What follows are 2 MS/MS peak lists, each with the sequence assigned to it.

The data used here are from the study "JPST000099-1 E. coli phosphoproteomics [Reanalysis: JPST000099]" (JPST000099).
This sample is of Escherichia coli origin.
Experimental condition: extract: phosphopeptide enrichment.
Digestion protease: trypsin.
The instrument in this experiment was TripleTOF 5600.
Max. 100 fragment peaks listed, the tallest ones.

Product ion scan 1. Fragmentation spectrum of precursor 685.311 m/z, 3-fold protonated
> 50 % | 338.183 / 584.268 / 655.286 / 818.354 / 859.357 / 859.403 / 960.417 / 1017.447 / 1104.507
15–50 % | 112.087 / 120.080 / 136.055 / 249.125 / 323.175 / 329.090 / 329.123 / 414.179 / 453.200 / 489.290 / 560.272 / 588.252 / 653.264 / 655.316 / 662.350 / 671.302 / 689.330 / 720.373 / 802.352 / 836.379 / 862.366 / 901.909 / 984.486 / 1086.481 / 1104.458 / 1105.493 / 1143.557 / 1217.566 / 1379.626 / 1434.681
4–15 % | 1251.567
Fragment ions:
y2 338.183
y5 655.286
y8 960.417
b7-H2O 818.354
y9 1017.447
immonium F 120.080
b3-NH3 329.090
y6 802.352
y10-H2O 1086.481
y10 1104.458
y11 1217.566
immonium R-NH3 112.087
int(TF) 249.125
b5 588.252
b12 1251.567
Likeliest peptide: QGC(cam)IETFISGTGFAMDYR isolated at M+1
Estimated probability: 90%
Also possible: nothing close
Matched intensity: 46%

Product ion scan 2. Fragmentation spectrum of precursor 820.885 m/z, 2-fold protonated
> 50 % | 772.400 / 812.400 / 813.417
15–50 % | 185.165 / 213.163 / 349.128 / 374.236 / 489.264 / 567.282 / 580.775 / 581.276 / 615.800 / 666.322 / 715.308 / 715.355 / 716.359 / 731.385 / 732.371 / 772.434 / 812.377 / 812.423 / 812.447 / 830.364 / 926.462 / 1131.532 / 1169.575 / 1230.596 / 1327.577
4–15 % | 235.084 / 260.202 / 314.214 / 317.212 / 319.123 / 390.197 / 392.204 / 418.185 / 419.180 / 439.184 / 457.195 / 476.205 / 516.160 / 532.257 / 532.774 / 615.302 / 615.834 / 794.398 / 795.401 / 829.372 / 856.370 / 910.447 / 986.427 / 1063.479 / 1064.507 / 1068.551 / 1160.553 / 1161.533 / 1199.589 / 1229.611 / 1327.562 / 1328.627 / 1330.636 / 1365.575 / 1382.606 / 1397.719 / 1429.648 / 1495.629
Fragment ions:
y8 812.423
y9 926.462
y4 374.236
a2 185.165
parent-NH3++ 812.377
b11-H3PO4 1169.575
y7 715.355
b7-H3PO4 731.385
b2 213.163
y5 489.264
b6 715.308
y8-NH3 795.401
y12-H3PO4 1229.611
y12-H3PO4++ 615.302
y8-H2O 794.398
int(PS(ph)HN) 516.160
b7 829.372
y10++ 532.257
y2 260.202
y3 317.212
y12 1327.562
y13-H3PO4 1330.636
Likeliest peptide: VITPS(ph)HNPPEDGGIK
Estimated probability: 98%
Also possible: nothing close
Matched intensity: 31%